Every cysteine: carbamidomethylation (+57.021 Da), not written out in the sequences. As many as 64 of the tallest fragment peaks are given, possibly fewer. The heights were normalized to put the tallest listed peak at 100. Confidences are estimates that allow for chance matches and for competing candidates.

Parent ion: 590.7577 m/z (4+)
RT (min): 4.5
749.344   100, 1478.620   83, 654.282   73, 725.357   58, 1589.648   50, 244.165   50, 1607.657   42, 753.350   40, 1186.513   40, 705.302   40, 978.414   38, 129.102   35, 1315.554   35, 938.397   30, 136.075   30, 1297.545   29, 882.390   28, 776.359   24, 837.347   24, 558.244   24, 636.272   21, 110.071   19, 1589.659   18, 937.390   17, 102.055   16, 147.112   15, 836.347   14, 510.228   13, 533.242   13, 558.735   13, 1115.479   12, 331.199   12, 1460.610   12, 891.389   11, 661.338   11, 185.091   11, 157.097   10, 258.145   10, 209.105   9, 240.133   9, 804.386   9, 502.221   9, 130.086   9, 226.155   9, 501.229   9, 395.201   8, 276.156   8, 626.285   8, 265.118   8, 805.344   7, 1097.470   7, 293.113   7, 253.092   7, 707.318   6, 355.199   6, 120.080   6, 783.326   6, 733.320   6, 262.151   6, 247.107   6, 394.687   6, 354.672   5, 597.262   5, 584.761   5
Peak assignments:
147.11,y1 +K
244.17,y2 +P
533.24,y4 +CE
661.34,y5 +K
776.36,y6 +D
891.39,y7 +D
978.41,y8 +S
1115.48,y9 +H
558.24,y9^2
1186.51,y10 +A
1315.55,y11 +E
1478.62,y12 +Y
1607.66,y13 +E
258.15,b3 +GSL
395.20,b4 +H
510.23,b5 +D
597.26,b6 +S
654.28,b7 +G
753.35,b8 +V
882.39,b9 +E
129.10,y1-18
130.09,y1-17
226.16,y2-18
355.20,y3-18
1097.47,y9-18
584.76,y10-18^2
1297.55,y11-18
1460.61,y12-18
1589.66,y13-18
240.13,b3-18
636.27,b7-18
626.29,a7
725.36,a8
157.10,int. GV
253.09,int. HD
265.12,int. EY-28
293.11,int. EY
102.06,imm(E)
110.07,imm(H)
136.08,imm(Y)
Matches:
* GSLHDSGVEYEAHSDDKCEPK (prob. 99%)
Modifications: only the fixed ones
Error: -0.2 ppm
Matched intensity: 69%
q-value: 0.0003
Measured neutral mass: 2359.002 Da
Order not fixed by the main ion series: G1-L3, C18-E19

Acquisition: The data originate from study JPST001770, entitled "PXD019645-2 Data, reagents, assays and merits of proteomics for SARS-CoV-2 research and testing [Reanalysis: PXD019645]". Enzyme: trypsin. Data were collected on Orbitrap Fusion Lumos.